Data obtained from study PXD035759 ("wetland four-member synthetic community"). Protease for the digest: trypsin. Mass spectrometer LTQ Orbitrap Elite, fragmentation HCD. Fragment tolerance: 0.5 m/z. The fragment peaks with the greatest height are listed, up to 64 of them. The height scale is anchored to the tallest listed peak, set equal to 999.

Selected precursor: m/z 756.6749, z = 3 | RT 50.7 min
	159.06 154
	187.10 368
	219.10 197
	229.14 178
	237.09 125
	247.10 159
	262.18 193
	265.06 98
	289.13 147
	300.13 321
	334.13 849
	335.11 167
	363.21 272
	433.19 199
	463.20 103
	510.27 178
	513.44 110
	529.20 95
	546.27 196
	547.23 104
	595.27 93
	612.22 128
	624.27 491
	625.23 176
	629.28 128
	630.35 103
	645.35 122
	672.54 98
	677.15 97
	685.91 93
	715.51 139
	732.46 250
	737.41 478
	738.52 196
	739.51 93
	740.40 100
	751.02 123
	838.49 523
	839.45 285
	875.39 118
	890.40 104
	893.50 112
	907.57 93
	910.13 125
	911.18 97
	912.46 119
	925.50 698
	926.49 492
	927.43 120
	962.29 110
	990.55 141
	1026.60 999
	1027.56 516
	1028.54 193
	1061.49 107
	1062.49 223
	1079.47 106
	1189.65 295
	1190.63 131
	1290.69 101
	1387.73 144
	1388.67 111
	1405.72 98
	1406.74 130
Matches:
* DAFVNNAMDTYTSTLNFTDK	0.99
Mass error: -1.0 ppm
Intensity explained: 66%
Bonds covered: 15 of 19
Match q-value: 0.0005
Taxon: Ruminiclostridium cellulolyticum
Annotated peaks: 262.18 y2 +DK; 363.21 y3 +T; 510.27 y4 +F; 624.27 y5 +N; 737.41 y6 +L; 838.49 y7 +T; 925.50 y8 +S; 1026.60 y9 +T; 1189.65 y10 +Y; 595.27 y10^2; 1290.69 y11 +T; 1405.72 y12 +D; 187.10 b2 +DA; 334.13 b3 +F; 433.19 b4 +V; 732.46 b7 +NNA; 1079.47 b10 +MDT; 672.54 b12^2 +YT; 529.20 b5-H2O; 1062.49 b10-NH3; 159.06 a2; 1061.49 b19^2 or b10-H2O; 751.02 precursor-H2O^3; 625.23 y5 iso1; 738.52 y6 iso1; 839.45 y7 iso1; 926.49 y8 iso1; 1027.56 y9 iso1; 1190.63 y10 iso1